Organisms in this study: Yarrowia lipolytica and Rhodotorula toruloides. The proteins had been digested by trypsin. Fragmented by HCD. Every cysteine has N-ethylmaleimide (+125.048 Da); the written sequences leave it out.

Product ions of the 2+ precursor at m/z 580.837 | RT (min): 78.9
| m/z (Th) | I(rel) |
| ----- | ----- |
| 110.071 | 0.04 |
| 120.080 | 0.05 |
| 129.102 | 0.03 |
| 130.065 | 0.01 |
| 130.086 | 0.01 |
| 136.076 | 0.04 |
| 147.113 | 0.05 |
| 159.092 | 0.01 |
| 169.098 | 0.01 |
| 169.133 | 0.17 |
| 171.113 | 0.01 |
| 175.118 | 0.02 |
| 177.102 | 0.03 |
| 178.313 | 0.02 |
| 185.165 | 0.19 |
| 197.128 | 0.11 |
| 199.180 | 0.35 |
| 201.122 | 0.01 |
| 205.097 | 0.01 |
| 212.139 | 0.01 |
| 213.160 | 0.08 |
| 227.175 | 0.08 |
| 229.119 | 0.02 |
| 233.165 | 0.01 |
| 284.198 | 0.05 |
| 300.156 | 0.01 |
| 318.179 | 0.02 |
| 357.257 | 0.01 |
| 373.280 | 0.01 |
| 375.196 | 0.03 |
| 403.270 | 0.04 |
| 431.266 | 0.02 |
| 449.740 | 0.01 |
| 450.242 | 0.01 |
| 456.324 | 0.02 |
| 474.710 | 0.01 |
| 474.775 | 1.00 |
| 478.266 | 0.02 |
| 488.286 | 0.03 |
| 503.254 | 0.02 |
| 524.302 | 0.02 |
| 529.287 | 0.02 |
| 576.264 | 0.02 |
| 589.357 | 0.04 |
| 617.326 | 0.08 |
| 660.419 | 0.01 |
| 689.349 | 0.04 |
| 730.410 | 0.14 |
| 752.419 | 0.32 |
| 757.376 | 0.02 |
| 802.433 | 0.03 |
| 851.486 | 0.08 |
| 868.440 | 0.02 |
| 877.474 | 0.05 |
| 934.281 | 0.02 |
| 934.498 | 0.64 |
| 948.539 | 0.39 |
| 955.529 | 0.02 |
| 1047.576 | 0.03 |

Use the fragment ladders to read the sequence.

In neutral form, the 2+ precursor at m/z 580.837 has a mass of 1159.659 Da.

The y ladder begins at 19.018 (water plus a proton) and is read from the C-terminus:
y1 175.118: +156.100 = R
y3 375.196: +200.078 = a mass that would fit A + E
y4 488.286: +113.090 = L/I
y5 617.326: +129.040 = E
y6 730.410: +113.084 = L/I
y7 877.474: +147.064 = F
y8 934.498: +57.024 = G
y9 1047.576: +113.078 = L/I
Subtracting the last y ion from MH+: 113.09 = L/I

b series from the N-terminal end, starting value H+ (1.007):
b2 227.175: +226.168 = tentatively L/I + L/I
b3 284.198: +57.023 = G
b4 431.266: +147.068 = F

Sequence with mass gaps: LLGFLEL[gap 200.078]R. Leu and Ile weigh the same, so both are written L.

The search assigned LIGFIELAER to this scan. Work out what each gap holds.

The gap of 200.078 is AE, calculated 200.080.
Its calculated mass is 1159.660 Da, and the precursor gives 1159.659.

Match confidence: 99%
Interpreted peaks: {"y8": 934.498, "a2": 199.180, "y6": 730.410, "y5": 617.326, "b2": 227.175, "y7": 877.474, "immonium F": 120.080, "b3": 284.198, "a4": 403.270, "y9": 1047.576, "y4": 488.286, "y3": 375.196, "y1": 175.118, "b4": 431.266, "y9²⁺": 524.302, "internal IGF": 318.179, "y5-H2O²⁺": 300.156}